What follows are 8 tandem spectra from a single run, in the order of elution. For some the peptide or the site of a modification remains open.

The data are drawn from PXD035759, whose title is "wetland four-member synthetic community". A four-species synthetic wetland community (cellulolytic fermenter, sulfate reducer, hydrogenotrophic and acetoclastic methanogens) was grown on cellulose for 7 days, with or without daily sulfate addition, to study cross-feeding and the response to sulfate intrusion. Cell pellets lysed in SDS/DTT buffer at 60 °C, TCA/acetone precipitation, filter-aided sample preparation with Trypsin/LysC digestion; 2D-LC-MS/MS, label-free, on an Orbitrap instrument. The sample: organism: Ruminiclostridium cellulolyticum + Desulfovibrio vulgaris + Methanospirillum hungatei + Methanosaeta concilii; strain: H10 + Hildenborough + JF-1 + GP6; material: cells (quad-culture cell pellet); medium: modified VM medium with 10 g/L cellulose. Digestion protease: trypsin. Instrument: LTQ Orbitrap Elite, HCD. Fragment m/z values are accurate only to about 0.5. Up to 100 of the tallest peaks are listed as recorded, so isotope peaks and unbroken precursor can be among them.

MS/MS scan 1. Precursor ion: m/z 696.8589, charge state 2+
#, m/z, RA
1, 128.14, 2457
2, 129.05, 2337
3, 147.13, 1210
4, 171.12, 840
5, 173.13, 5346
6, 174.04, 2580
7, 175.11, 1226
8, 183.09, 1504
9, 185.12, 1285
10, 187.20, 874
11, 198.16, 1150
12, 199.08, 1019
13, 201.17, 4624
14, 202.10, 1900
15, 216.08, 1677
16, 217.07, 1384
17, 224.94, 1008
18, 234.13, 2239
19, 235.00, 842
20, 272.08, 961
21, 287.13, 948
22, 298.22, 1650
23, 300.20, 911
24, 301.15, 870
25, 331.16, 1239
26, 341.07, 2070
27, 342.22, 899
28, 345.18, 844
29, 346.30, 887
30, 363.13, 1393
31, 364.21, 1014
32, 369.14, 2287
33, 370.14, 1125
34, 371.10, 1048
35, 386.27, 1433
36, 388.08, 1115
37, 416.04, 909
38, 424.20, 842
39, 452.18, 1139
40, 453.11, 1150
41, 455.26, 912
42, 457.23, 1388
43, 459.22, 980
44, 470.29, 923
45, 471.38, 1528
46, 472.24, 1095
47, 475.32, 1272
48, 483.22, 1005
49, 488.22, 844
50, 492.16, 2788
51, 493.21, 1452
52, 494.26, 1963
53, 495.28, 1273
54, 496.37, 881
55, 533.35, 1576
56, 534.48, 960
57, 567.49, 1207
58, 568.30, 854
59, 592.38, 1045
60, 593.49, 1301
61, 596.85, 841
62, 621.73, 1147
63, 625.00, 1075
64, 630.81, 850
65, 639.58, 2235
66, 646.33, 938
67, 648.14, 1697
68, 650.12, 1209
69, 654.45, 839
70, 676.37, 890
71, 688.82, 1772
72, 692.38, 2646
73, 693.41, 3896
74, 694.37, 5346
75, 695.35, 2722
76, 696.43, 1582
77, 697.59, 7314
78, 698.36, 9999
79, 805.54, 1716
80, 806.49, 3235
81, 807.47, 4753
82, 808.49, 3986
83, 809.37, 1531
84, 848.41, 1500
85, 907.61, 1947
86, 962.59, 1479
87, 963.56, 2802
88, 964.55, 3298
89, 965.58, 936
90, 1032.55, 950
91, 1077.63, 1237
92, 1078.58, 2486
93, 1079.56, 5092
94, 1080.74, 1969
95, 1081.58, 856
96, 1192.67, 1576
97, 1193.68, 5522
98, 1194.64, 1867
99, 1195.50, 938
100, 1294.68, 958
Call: no confident match

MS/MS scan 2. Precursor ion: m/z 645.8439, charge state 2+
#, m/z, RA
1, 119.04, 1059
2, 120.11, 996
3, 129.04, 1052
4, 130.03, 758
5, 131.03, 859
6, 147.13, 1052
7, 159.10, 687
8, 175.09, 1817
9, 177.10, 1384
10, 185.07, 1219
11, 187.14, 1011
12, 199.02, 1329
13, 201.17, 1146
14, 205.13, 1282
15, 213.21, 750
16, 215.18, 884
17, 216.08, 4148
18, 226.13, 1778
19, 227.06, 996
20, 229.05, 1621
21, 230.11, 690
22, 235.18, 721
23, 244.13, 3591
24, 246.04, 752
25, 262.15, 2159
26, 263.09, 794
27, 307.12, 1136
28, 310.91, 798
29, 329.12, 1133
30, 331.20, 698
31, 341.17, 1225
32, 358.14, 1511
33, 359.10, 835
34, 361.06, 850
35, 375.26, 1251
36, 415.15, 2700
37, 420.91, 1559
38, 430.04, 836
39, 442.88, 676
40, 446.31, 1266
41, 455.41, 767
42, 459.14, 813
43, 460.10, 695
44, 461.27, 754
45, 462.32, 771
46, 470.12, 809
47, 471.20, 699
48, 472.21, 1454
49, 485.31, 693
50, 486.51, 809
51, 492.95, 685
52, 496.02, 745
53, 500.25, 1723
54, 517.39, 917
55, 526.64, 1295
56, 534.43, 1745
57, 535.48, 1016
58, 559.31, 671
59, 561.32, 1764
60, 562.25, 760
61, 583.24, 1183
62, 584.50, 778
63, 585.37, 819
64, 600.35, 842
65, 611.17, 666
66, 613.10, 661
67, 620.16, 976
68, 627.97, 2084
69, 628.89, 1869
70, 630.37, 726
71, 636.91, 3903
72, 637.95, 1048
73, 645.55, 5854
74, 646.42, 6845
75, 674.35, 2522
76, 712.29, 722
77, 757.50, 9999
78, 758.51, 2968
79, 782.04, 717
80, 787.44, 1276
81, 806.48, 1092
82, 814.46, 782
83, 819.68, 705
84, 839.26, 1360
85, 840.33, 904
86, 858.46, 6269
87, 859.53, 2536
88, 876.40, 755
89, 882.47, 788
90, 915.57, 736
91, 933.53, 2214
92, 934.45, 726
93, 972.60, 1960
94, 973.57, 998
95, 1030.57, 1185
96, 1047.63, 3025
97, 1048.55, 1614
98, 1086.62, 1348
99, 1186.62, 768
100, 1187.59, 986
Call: GFNNTPTSLLAR - 99%
Assignments: y1 = 175.09 | a2 = 177.10 | b2-H2O = 187.14 | b2 = 205.13 | y2 = 246.04 | y3-H2O = 341.17 | b4-H2O = 415.15 | y8²⁺ = 430.04 | y4-NH3 = 455.41 | y4 = 472.21 | b5 = 534.43 | y5 = 559.31 | prec-H2O²⁺ = 636.91 | y7 = 757.50 | y7 iso1 = 758.51 | y8 = 858.46 | y8 iso1 = 859.53 | b9-NH3 = 915.57 | y9 = 972.60 | y9 iso1 = 973.57 | y10 = 1086.62

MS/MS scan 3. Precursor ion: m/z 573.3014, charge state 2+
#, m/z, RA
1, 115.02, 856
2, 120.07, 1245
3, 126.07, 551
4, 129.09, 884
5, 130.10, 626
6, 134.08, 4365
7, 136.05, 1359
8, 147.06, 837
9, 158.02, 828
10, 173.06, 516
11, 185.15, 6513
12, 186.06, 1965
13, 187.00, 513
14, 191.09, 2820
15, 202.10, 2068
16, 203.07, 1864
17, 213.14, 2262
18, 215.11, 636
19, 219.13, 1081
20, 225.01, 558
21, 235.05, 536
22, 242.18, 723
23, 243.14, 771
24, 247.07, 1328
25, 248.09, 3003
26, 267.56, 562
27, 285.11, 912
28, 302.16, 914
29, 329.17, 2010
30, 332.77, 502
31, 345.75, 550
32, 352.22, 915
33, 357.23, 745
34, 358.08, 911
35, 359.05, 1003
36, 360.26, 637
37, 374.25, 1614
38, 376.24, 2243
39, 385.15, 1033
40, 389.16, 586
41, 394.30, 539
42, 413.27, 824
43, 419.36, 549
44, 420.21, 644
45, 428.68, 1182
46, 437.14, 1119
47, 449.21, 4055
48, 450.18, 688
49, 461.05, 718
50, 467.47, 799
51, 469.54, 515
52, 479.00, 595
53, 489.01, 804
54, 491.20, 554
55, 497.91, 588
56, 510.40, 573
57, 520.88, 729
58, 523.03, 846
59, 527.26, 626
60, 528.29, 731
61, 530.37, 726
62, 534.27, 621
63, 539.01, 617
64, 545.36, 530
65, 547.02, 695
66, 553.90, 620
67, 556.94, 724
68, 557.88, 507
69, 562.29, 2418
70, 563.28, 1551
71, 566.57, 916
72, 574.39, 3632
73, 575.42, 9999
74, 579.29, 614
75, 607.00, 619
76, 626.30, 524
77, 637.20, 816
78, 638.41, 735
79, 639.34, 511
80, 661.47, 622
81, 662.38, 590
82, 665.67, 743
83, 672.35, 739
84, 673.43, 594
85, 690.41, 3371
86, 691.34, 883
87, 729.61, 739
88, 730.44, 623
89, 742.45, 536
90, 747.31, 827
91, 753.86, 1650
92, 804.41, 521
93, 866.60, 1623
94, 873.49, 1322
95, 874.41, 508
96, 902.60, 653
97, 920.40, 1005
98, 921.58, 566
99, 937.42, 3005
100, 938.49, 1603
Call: not identified

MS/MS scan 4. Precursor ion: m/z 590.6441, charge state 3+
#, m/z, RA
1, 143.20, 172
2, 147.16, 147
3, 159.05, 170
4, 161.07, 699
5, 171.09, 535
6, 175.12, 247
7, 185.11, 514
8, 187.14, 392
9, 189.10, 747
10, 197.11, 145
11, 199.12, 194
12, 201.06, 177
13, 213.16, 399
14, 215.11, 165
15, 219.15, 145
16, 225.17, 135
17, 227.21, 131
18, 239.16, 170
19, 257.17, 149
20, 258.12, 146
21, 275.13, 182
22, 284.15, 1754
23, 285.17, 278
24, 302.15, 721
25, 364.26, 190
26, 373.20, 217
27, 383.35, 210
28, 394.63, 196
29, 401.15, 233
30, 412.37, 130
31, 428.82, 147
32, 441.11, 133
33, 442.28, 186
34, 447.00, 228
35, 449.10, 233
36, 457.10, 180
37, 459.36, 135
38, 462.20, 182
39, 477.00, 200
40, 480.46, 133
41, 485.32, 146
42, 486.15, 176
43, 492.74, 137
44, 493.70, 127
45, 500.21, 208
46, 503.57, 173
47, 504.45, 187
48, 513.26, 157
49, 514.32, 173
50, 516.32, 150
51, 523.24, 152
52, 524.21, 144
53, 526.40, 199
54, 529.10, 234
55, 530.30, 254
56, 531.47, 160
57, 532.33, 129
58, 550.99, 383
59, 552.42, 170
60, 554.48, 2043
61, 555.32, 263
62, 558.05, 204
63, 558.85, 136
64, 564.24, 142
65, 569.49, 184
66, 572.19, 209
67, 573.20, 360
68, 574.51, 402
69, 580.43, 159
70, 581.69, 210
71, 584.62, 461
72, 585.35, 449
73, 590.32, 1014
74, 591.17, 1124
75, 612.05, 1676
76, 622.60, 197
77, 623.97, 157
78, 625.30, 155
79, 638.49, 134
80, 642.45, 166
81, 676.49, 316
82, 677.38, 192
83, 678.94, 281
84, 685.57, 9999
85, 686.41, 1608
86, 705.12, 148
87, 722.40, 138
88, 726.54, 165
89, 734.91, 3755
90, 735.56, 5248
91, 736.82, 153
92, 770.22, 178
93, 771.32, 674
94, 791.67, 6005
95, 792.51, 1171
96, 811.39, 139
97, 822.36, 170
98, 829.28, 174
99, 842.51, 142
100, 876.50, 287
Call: STLVFDTIYAEAQRR - 99%
Assignments: a2 = 161.07 | b2-H2O = 171.09 | y1 = 175.12 | b2 = 189.10 | b3-H2O = 284.15 | b3 = 302.15 | b4 = 401.15 | y9²⁺ = 554.48 | y10²⁺ or b11-H2O²⁺ = 612.05 | y11²⁺ = 685.57 | y12²⁺ = 734.91 | y13²⁺ = 791.67

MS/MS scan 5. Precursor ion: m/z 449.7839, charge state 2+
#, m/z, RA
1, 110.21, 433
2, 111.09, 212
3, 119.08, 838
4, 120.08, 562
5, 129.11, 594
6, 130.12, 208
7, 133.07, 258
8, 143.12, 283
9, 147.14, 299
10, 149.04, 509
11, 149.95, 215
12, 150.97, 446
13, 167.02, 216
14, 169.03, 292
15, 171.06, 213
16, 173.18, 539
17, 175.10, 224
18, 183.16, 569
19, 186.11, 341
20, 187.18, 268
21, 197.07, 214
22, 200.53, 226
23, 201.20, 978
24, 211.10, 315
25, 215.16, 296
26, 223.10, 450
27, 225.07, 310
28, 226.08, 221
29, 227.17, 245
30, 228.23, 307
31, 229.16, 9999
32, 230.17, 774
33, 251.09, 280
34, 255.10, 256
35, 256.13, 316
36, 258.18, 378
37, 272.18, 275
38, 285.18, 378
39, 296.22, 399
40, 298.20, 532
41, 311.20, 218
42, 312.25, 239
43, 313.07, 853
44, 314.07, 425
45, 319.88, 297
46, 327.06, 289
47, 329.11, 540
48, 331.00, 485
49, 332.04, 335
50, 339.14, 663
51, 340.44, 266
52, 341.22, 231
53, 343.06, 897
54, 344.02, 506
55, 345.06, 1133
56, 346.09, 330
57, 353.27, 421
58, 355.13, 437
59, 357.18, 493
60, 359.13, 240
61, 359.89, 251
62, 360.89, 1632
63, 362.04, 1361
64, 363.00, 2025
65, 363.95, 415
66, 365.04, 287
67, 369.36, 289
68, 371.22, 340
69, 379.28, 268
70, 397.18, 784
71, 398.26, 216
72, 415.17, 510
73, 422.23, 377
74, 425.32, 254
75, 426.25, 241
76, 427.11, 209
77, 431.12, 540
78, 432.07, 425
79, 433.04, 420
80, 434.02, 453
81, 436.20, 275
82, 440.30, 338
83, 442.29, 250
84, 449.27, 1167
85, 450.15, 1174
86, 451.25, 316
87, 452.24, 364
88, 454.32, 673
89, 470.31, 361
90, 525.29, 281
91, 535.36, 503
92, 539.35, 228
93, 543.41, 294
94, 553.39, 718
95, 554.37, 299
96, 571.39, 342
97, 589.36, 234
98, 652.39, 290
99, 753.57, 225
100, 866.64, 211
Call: LDVTIIPK - 85%
Assignments: y1 = 147.14 | a2 = 201.20 | b2-H2O = 211.10 | b2 = 229.16 | y3 = 357.18 | y4 = 470.31 | y5-H2O = 553.39 | y5 = 571.39

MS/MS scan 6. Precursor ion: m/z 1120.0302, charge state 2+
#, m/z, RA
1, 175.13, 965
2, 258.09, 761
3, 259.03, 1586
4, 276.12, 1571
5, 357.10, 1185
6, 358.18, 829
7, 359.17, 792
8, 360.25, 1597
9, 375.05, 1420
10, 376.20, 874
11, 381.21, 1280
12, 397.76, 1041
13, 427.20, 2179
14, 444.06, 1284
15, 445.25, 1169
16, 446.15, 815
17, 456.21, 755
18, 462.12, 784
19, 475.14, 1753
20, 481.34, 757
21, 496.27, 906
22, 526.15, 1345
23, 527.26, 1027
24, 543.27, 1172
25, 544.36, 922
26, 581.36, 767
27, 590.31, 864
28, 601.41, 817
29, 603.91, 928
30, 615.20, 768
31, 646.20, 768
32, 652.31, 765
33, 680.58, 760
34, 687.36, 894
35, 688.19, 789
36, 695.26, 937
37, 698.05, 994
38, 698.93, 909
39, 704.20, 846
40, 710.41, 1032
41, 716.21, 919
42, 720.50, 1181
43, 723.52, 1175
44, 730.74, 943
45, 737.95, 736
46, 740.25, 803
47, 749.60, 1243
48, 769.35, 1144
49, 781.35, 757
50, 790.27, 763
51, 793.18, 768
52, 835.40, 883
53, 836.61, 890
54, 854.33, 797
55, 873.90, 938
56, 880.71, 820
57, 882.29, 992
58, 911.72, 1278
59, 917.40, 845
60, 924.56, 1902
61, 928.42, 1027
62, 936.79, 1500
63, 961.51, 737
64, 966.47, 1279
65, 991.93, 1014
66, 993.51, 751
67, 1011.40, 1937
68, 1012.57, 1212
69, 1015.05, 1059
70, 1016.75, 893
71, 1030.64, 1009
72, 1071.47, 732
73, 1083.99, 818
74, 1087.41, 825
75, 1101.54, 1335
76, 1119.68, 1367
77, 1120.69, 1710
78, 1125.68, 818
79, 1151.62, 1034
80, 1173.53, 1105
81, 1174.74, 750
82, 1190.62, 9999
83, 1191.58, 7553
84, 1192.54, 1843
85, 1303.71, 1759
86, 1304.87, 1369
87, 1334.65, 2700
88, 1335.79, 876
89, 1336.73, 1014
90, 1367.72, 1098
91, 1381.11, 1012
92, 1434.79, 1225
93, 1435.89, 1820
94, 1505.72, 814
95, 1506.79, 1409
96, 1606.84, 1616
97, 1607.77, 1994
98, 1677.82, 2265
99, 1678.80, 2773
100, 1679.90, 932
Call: none found

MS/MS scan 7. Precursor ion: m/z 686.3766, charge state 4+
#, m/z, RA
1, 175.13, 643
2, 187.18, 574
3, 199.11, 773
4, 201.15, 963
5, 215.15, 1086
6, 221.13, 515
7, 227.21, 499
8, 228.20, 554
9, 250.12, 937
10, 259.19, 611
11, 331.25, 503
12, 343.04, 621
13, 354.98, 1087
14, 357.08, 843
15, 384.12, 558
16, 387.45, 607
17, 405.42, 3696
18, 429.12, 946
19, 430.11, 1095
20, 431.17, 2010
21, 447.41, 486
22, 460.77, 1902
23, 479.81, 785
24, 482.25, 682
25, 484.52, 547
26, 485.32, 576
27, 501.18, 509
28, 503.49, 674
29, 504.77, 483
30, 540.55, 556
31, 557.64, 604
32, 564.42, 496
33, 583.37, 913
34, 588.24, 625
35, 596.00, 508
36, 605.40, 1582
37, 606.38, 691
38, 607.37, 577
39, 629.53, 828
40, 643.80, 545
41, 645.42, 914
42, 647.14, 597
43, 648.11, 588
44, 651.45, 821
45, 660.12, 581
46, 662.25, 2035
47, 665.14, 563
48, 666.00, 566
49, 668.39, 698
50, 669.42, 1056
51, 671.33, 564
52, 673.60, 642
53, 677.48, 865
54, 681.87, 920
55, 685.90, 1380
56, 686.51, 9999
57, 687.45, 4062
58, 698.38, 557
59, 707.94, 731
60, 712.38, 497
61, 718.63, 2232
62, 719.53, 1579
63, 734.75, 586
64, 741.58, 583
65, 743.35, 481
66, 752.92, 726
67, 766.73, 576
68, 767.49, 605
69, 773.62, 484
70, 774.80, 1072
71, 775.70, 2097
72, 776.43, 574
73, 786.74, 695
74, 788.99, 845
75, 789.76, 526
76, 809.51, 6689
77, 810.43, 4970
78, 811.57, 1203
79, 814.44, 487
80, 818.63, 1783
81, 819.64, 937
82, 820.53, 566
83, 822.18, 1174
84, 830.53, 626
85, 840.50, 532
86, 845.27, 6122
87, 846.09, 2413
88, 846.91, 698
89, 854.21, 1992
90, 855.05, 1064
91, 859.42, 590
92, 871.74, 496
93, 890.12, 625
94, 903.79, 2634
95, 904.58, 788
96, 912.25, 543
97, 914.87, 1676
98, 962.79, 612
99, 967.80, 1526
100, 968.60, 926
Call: TRAVIITDSDHIILSAVQPETVAHR - 85%
Assignments: y1 = 175.13 | y7²⁺ = 405.42 | y4 = 482.25 | y5 = 583.37 | y16³⁺ = 596.00 | b11²⁺ = 605.40 | y12-H2O²⁺ or b18³⁺ = 645.42 | b12²⁺ = 662.25 | y6 = 712.38 | b13²⁺ = 718.63 | y14²⁺ = 767.49 | y7 = 809.51 | b15²⁺ = 818.63 | b16²⁺ = 854.21 | b17²⁺ = 903.79 | b18²⁺ = 967.80

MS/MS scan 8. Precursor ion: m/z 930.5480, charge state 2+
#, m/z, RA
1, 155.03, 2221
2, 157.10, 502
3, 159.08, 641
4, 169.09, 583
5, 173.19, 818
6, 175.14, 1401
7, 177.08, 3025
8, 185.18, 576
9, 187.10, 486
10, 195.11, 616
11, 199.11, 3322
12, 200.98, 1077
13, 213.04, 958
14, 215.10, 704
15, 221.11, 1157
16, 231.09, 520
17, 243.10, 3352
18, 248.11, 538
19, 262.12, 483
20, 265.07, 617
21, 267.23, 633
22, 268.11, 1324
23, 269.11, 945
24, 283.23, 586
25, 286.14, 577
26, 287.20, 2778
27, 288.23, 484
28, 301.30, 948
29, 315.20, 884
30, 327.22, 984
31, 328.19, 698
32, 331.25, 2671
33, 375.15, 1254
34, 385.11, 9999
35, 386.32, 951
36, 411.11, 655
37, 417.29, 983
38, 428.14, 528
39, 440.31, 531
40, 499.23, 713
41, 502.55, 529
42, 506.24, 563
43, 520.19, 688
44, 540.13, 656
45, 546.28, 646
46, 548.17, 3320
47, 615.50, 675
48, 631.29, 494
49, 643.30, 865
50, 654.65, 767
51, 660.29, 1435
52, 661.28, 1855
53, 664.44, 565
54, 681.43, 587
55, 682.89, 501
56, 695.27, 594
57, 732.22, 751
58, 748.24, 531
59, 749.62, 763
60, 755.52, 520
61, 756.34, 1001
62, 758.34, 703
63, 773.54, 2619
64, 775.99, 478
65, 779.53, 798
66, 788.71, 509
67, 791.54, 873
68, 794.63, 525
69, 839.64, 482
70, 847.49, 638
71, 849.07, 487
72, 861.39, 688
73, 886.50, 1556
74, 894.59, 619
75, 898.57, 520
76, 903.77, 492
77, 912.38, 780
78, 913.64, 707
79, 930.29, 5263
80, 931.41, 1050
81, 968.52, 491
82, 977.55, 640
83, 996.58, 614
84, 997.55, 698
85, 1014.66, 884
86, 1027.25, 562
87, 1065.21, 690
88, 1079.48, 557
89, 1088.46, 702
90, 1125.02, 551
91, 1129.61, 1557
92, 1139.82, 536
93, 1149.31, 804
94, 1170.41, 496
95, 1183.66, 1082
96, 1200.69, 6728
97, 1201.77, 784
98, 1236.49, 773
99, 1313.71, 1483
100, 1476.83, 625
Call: unassigned